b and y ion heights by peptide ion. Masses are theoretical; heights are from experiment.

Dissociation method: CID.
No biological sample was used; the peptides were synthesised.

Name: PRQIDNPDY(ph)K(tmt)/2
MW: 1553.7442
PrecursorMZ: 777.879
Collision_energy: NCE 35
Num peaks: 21
254.16 3 b2
376.28 6 y1
382.22 3 b3
473.22 2 y5 2+
495.30 5 b4
530.73 2 y6 2+
590.25 2 b9 2+
610.33 80 b5
619.31 42 y2
651.30 2 y8 2+
724.37 32 b6
729.35 100 y9 2+
734.33 29 y3
821.43 1 b7
831.39 22 y4
936.45 40 b8
945.43 53 y5
1060.45 8 y6
1173.54 3 y7
1179.48 1 b9
1301.60 2 y8

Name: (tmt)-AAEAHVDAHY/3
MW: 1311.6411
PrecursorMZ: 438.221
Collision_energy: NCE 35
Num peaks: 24
182.08 23 y1
301.21 3 b1
302.64 8 y5 2+
319.14 7 y2
355.20 59 b5 2+
371.17 30 y6 2+
372.24 11 b2
390.18 30 y3
404.73 23 b6 2+
406.69 96 y7 2+
462.24 65 b7 2+
471.21 2 y8 2+
497.76 100 b8 2+
501.29 94 b3
505.20 22 y4
506.73 10 y9 2+
566.29 97 b9 2+
572.32 50 b4
604.27 45 y5
709.38 3 b5
741.33 2 y6
808.45 2 b6
923.48 1 b7
994.52 5 b8

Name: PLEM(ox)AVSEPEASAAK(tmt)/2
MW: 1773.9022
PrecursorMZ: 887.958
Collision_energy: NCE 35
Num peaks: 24
340.19 4 b3
376.28 5 y1
447.31 6 y2
487.22 6 b4
518.35 4 y3
558.26 10 b5
559.80 2 y9 2+
605.38 7 y4
644.85 1 y11 2+
657.33 20 b6
676.42 8 y5
744.36 6 b7
805.46 2 y6
873.40 16 b8
902.51 100 y7
1031.56 17 y8
1099.50 1 b10
1118.59 56 y9
1170.53 2 b11
1217.66 11 y10
1257.57 1 b12
1288.69 5 y11
1399.64 2 b14
1435.73 2 y12

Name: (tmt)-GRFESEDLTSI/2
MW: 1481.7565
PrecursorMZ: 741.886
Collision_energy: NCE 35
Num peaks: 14
403.72 1 b5 2+
443.29 2 b2
468.24 10 b6 2+
525.76 100 b7 2+
582.30 13 b8 2+
590.36 1 b3
632.82 40 b9 2+
676.34 28 b10 2+
677.34 11 y6
719.40 10 b4
935.48 2 b6
1050.51 8 b7
1163.59 8 b8
1264.64 4 b9

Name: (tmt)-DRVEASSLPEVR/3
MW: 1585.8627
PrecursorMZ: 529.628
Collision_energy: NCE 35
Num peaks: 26
175.12 5 y1
250.65 3 y4 2+
274.19 36 y2
345.20 3 b1
350.70 2 y6 2+
365.21 6 b4 2+
400.73 2 b5 2+
429.74 1 y8 2+
444.24 2 b6 2+
487.76 5 b7 2+
494.26 3 y9 2+
500.28 11 y4
501.30 4 b2
544.30 12 b8 2+
592.83 4 b9 2+
613.37 2 y5
621.84 4 y11 2+
657.35 100 b10 2+
700.40 2 y6
706.88 10 b11 2+
729.41 1 b4
787.43 3 y7
800.45 1 b5
858.47 3 y8
974.51 1 b7
1087.59 5 b8

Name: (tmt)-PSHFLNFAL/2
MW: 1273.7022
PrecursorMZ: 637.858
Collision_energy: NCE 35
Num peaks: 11
350.21 4 y3
406.24 5 b5 2+
414.26 1 b2
463.26 47 b6 2+
536.79 100 b7 2+
551.31 6 b3
572.31 64 b8 2+
577.33 1 y5
698.38 6 b4
811.47 11 b5
925.51 5 b6

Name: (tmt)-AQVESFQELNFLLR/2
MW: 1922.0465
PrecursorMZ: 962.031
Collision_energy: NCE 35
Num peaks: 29
288.20 5 y2
301.21 30 b1
401.29 25 y3
429.27 81 b2
528.33 55 b3
548.36 17 y4
590.33 3 y9 2+
657.38 94 b4
662.40 27 y5
698.37 6 y11 2+
744.41 58 b5
747.90 4 y12 2+
775.48 92 y6
811.93 6 y13 2+
891.48 64 b6
904.53 47 y7
1019.54 44 b7
1032.58 38 y8
1148.58 74 b8
1179.65 43 y9
1261.66 23 b9
1266.68 100 y10
1375.71 26 b10
1395.73 88 y11
1494.80 39 y12
1522.77 18 b11
1622.85 31 y13
1635.86 17 b12
1748.94 18 b13

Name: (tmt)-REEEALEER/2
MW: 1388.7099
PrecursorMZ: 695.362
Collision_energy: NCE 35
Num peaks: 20
304.16 29 y2
386.27 18 b1
387.20 4 b4 2+
433.20 4 y3
438.21 2 y7 2+
479.26 2 b6 2+
515.31 16 b2
543.79 16 b7 2+
546.29 7 y4
608.31 24 b8 2+
617.33 100 y5
644.36 36 b3
746.37 20 y6
773.40 38 b4
844.44 7 b5
875.41 13 y7
957.52 11 b6
1004.45 18 y8
1086.56 64 b7
1215.61 60 b8